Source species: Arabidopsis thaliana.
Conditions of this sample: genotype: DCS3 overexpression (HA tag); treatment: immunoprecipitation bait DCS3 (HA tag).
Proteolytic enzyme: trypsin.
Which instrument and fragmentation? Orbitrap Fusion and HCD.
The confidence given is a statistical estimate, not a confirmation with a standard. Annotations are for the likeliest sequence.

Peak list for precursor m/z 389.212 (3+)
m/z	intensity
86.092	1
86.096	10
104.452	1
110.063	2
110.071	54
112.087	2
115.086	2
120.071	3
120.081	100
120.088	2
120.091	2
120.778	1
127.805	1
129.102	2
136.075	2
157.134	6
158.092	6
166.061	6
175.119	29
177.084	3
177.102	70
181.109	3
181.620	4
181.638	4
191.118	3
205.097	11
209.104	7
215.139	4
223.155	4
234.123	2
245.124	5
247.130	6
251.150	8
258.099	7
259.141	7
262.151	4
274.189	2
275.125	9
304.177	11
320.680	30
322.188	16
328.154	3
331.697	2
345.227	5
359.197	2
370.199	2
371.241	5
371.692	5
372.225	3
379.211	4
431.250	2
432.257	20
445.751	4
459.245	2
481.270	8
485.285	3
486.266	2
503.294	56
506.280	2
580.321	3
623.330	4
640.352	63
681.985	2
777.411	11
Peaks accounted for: 86.096 (imm L/I), 110.071 (imm H), 112.087 (imm R-NH3), 120.081 (imm F), 158.092 (y1-NH3), 175.119 (y1), 177.102 (a2), 181.109 (int HA-CO), 205.097 (b2), 209.104 (int HA), 223.155 (int IH-CO), 245.124 (y2-NH3), 247.130 (int HH-CO), 251.150 (int IH), 262.151 (y2), 275.125 (int HH), 320.680 (y6(2+)), 322.188 (int AIH), 379.211 (int HAGL), 432.257 (y4), 445.751 (y8(2+)), 459.245 (int AIHH), 481.270 (y9(2+)), 485.285 (y5-H2O), 486.266 (y5-NH3), 503.294 (y5), 623.330 (y6-NH3), 640.352 (y6), 777.411 (y7)
Candidate: GFAIHHAGLSR [near certain]
Modified residues: none
Monoisotopic mass: 1164.6152 Da
Termini: one end was not made by the enzyme
Residues the ladder does not order: G1-F2, G8-L9